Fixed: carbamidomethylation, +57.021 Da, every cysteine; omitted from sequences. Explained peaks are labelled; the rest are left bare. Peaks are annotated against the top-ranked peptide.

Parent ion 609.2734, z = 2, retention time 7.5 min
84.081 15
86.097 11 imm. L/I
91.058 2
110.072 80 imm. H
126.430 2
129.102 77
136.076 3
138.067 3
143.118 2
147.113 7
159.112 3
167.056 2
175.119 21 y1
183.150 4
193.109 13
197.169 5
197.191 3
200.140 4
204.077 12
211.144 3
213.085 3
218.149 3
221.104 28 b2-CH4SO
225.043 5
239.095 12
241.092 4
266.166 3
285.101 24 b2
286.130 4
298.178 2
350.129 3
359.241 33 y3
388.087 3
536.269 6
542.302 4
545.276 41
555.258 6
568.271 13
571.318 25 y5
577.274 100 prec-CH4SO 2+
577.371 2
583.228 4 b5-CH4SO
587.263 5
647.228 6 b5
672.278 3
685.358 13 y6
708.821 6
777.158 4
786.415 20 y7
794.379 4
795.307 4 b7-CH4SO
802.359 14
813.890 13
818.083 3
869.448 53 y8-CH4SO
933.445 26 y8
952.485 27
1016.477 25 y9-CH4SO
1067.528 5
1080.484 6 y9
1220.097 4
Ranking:
- HM[+15.9949]M[+15.9949]TNPDAIR, high
Modified residues: oxidation on M2 and oxidation on M3
Chemical formula: C48H80N16O17S2
Calculated monoisotopic mass: 1216.5329 Da
Precursor error: -0.5 ppm
Matched intensity: 57%
Bonds covered: 7 of 9
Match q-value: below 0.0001
Source protein: Deubiquitination-protection protein dph1 (SMACR_00410, A0A8S8ZWH7)
Observed mass: 1216.532 Da

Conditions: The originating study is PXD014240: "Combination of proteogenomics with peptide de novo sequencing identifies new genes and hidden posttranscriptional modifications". The sample under study is from Sordaria macrospora. Recorded for this sample: strain: R19027 (wild type); genotype: wild type; genome: PRJNA391581; material: mycelium; time: 7 days; medium: BMM liquid medium; method: trypsin digestion, pH 8. Enzymatic digestion was performed using trypsin.